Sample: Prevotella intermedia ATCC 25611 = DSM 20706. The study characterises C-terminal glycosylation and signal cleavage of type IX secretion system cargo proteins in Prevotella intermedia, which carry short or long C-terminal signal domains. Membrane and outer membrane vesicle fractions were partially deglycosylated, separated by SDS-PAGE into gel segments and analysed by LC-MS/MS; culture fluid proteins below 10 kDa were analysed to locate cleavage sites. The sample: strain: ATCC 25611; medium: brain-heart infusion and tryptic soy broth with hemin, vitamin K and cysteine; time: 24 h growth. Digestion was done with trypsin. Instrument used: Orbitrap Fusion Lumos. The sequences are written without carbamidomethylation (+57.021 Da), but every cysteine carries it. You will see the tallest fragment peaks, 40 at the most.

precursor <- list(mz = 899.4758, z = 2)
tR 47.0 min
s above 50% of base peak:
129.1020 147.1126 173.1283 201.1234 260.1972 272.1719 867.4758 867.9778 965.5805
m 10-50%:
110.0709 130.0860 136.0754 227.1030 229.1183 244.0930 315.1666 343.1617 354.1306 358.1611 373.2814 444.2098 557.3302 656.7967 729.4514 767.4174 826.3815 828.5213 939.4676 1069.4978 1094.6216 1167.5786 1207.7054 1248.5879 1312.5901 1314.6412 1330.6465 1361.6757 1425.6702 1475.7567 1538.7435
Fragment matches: 147.1126 = y1; 260.1972 = y2; 373.2814 = y3; 729.4514 = y6; 828.5213 = y7; 965.5805 = y8; 1094.6216 = y9; 1207.7054 = y10; 201.1234 = b2; 315.1666 = b3; 444.2098 = b4; 1069.4978 = b9; 1312.5901 = b11; 656.7967 = b11^2+; 1425.6702 = b12; 1538.7435 = b13; 129.1020 = y1-H2O; 130.0860 = y1-NH3; 1248.5879 = b11-CH4SO; 1361.6757 = b12-CH4SO; 173.1283 = a2; 867.4758 = parent-CH4SO^2+; 229.1183 = internal VE; 244.0930 = internal NE; 343.1617 = internal VEN; 110.0709 = imm. H; 867.9778 = parent-CH4SO^2+ isotope
Call: SLNEM(ox)LEHVENLLIK
Estimated probability: 0.99
PTMs: oxidation on M5; Intensity explained: 74%; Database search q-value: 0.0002; Neutral mass: 1796.937 Da; Peptide ends: one end was not made by the enzyme; Order not fixed by the main ion series: S1-L2, E10-N11